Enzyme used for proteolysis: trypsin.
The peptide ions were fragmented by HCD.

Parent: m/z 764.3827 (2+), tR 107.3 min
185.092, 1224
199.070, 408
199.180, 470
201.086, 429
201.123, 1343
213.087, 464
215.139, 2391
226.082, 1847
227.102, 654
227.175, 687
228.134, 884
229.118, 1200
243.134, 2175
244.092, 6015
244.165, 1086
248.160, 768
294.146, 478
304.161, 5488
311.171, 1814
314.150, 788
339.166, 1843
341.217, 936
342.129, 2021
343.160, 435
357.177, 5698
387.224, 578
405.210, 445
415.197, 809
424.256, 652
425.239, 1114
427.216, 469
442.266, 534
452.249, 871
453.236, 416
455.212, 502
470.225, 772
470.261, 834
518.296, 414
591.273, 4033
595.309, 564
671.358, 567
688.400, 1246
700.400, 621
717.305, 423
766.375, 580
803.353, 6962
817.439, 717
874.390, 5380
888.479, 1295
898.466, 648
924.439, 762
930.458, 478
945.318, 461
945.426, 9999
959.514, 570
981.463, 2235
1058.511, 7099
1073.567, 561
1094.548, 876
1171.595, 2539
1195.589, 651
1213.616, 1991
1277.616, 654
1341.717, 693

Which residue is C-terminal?
Arginine [R].

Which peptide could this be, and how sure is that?
ENLLLAAPDATDER [99%]

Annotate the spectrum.
185.092: int. PD-CO, 199.180: int. LL-CO, 213.087: int. PD, 226.082: b2-H2O, 227.175: int. LL, 228.134: int. NL, 244.092: b2, 304.161: y2, 339.166: b3-H2O, 341.217: int. NLL, 357.177: b3, 442.266: a4, 452.249: b4-H2O, 453.236: b4-NH3, 470.261: b4, 591.273: y5, 803.353: y7, 874.390: y8, 945.426: y9, 1058.511: y10, 1171.595: y11

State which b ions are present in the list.
b2, b3 and b4.